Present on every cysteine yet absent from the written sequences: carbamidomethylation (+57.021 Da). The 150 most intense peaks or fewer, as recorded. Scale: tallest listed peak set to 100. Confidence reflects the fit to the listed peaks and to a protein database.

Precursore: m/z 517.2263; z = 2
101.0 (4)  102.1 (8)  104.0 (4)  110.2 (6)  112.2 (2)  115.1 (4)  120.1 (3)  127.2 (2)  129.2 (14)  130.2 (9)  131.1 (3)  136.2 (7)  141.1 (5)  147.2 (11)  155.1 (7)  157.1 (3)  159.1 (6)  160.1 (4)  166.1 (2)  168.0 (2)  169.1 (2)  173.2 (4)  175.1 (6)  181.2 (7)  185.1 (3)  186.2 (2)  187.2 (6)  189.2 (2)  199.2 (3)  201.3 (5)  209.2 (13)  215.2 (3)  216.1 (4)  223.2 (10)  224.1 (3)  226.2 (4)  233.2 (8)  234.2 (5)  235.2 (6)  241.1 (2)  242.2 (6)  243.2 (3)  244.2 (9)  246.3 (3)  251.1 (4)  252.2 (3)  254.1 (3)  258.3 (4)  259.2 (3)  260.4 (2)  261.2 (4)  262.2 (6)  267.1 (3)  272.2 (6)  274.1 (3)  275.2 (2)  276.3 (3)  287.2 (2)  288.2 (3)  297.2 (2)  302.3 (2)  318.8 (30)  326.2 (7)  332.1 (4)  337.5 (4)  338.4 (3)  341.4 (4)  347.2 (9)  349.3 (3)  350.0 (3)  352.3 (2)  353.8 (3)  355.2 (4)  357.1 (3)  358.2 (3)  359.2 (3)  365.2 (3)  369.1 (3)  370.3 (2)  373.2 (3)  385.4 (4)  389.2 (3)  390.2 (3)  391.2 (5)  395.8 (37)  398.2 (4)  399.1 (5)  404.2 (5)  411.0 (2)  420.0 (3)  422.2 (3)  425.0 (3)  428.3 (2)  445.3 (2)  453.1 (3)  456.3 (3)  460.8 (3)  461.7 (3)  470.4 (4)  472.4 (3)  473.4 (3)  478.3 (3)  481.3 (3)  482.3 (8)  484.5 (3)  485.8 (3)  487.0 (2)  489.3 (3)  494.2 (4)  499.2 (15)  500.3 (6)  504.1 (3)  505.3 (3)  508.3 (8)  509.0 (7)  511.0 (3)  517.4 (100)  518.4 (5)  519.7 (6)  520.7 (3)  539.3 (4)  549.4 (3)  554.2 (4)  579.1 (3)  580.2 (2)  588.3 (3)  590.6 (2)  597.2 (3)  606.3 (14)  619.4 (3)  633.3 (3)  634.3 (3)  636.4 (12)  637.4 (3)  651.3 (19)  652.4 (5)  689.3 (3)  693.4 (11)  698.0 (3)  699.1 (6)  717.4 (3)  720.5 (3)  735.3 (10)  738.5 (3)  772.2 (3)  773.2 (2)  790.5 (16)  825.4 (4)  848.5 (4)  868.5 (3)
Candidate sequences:
1. (-17.03)-QPSSPYEDK | very high
Chemical formula: C45H64N10O18 | Monoisotopic mass: 1032.4400 Da | Precursor error: -1.9 ppm | Source protein: Serine/arginine repetitive matrix protein 2 (SRRM2, Q9UQ35) | Residues: 330-338 | Taxon: Homo sapiens
Assigned peaks:
  112.2 b1
  129.2 y1-H2O
  136.2 immonium Y
  147.2 y1
  181.2 a2
  209.2 b2
  262.2 y2
  365.2 b4-H2O
  391.2 y3
  508.3 parent-H2O^2
  554.2 y4
  651.3 y5
  652.4 y5+i
  738.5 y6
  825.4 y7

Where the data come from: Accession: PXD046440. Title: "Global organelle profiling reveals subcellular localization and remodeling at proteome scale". Species in the dataset: Homo sapiens and Human coronavirus OC43. Recorded for this sample: strain: HEK293; material: cells. Digestion: trypsin. Spectra were recorded on Orbitrap Fusion Lumos using HCD fragmentation. Fragment masses are of low resolution, good to about 0.5 m/z.